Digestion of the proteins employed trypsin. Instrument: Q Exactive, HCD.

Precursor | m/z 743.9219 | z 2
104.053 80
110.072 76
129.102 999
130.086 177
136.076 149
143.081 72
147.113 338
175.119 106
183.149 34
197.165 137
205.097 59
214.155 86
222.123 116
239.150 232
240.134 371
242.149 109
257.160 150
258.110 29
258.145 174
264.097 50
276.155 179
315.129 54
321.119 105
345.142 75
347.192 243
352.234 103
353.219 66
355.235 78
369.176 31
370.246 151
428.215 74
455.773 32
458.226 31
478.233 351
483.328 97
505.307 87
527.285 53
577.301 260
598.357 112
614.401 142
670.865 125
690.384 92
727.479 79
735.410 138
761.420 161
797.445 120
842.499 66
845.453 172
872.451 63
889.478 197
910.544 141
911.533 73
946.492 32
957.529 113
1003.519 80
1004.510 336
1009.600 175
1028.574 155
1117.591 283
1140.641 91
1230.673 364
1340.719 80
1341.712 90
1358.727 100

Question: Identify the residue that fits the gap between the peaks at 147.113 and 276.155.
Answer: The peaks are 129.042 apart, matching glutamate (E) with residue mass 129.043.

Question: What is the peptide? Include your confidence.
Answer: KQLLDQAIVMAEK - almost certain

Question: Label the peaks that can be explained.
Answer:
104.053	immonium M
129.102	y_1-H2O
130.086	y_1-NH3
147.113	y_1
214.155	internal-QL-CO
239.150	b_2-H2O
240.134	b_2-NH3
242.149	internal-QL
257.160	b_2
258.145	y_2-H2O
276.155	y_2
315.129	internal-DQA
347.192	y_3
352.234	b_3-H2O
353.219	b_3-NH3
355.235	internal-QLL
370.246	b_3
428.215	internal-LDQA
455.773	b_8++
478.233	y_4
483.328	b_4
505.307	b_9++
577.301	y_5
598.357	b_5
670.865	b_12++
690.384	y_6
735.410	precursor-NH3++
761.420	y_7
797.445	b_7
872.451	y_8-NH3
889.478	y_8
910.544	b_8
1004.510	y_9
1009.600	b_9
1117.591	y_10
1140.641	b_10
1230.673	y_11
1340.719	b_12
1341.712	y_12-NH3
1358.727	y_12

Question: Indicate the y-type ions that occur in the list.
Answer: y1, y2, y3, y4, y5, y6, y7, y8, y9, y10, y11 and y12.

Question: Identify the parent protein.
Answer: Dolichyl-diphosphooligosaccharide--protein glycosyltransferase subunit 1 (NEMVEDRAFT_v1g241029, A7RVR9), residues 554 to 566.